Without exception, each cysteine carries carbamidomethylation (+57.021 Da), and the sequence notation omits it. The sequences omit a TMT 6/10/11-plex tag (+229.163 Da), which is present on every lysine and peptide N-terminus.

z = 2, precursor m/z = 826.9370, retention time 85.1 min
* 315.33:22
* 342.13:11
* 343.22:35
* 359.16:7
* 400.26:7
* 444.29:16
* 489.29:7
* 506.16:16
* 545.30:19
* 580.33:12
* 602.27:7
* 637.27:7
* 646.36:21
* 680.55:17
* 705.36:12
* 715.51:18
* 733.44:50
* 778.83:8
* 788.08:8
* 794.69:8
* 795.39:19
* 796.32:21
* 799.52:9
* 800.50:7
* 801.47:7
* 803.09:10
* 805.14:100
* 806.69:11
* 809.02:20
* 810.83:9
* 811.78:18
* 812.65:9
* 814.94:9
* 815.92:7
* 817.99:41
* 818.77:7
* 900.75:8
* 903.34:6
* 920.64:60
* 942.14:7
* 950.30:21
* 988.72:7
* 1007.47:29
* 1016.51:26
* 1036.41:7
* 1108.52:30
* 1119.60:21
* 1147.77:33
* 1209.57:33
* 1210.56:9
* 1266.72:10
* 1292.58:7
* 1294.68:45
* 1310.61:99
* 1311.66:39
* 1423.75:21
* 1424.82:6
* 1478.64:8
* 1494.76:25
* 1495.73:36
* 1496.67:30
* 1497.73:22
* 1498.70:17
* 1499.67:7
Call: ITTTSPWMFPSR
Confidence in the match: 99%
Calculated mass: 1651.8595 Da | Precursor mass error: -0.0 ppm | Matched intensity: 57% | Backbone bonds with an ion: 9 of 11 | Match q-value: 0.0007 | From protein: Phosphatidylcholine-sterol acyltransferase (LCAT, P04180) | Protein's organism: Homo sapiens | Neutral mass: 1651.859 Da
Peak annotations: 315.33 (a1), 342.13 (y3-NH3), 343.22 (b1), 359.16 (y3), 444.29 (b2), 489.29 (y4-NH3), 506.16 (y4), 545.30 (b3), 637.27 (y5), 646.36 (b4), 705.36 (a5), 715.51 (b5-H2O), 733.44 (b5), 817.99 (p-H2O^2+), 903.34 (y7-NH3), 920.64 (y7), 1007.47 (y8), 1016.51 (b7), 1108.52 (y9), 1119.60 (a8), 1147.77 (b8), 1209.57 (y10), 1210.56 (y10 isotope), 1292.58 (y11-H2O), 1294.68 (b9), 1310.61 (y11), 1311.66 (y11 isotope), 1478.64 (b11)

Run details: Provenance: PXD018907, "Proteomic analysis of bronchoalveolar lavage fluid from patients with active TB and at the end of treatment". Organism of origin: Homo sapiens. BALF supernatant filtered, concentrated, albumin/IgG depleted, acetone precipitated, FASP trypsin digestion, TMT 10-plex labelling, pooled, C18 StageTip high-pH fractionation (10 fractions); nanoLC C18, Orbitrap Fusion Lumos, positive DDA SPS-MS3. Sample details: material: bronchoalveolar lavage fluid supernatant; mixed groups: active TB pretreatment and end of treatment in one TMT set; extract: albumin and IgG depleted, C18 StageTip fractionated peptides; fraction: fraction 8. The protease here was trypsin. Which instrument and fragmentation? Orbitrap Fusion Lumos and CID. Fragment masses are of low resolution, good to about 0.5 m/z.